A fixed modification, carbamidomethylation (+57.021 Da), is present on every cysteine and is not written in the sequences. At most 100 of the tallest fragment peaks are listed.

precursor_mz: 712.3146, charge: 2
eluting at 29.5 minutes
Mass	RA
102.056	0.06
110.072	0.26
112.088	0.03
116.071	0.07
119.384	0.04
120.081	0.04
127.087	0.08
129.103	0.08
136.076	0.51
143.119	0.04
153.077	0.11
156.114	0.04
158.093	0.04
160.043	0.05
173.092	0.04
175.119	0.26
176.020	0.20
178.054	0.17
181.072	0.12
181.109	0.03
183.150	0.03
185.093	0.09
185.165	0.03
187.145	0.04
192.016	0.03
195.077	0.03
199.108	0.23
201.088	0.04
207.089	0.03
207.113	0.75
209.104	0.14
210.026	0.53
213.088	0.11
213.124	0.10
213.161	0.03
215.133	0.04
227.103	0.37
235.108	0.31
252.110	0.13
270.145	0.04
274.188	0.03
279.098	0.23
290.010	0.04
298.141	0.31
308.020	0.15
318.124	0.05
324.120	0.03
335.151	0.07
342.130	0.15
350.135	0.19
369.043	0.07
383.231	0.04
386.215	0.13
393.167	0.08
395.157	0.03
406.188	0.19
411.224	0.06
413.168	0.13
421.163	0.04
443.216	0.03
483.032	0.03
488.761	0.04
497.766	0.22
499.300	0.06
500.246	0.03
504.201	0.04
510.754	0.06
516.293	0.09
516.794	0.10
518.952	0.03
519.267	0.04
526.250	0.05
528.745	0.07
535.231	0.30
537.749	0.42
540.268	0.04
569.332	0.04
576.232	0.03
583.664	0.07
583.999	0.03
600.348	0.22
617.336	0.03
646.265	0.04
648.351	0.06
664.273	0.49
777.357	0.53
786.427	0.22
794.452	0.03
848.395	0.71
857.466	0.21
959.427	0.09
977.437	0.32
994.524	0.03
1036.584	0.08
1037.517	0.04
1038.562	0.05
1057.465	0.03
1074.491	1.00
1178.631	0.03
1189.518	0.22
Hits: {"AYDPEALEEACR": 0.99}
Monoisotopic mass: 1422.6085 Da; Cleavages seen: 10 of 11; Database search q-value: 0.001; Taxon: Candidatus Nitrospira
Identified fragments:
1074.49: y9
207.11: a2
848.40: y7
777.36: y6
136.08: imm. Y
664.27: y5
537.75: y9^2
227.10: int PE
977.44: y8
235.11: b2
298.14: int PEA
535.23: y4
175.12: y1
279.10: int YD
199.11: int PE-CO
1189.52: y10
350.14: b3
406.19: y3
342.13: int DPE
413.17: int DPEA
213.09: int DP
185.09: int DP-CO
959.43: y8-H2O
335.15: y2
528.75: y9-H2O^2
411.22: int PEAL
102.06: imm. E
318.12: y2-NH3
201.09: int EA
173.09: int EA-CO
646.27: y5-H2O
540.27: int PEALE
158.09: y1-NH3
1057.47: y9-NH3
112.09: imm. R-NH3
576.23: b5
443.22: int EALE
324.12: int DPE-H2O

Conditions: Source organism: Candidatus Nitrospira inopinata. The digestion used trypsin. Instrument: Q Exactive HF (fragmentation by HCD).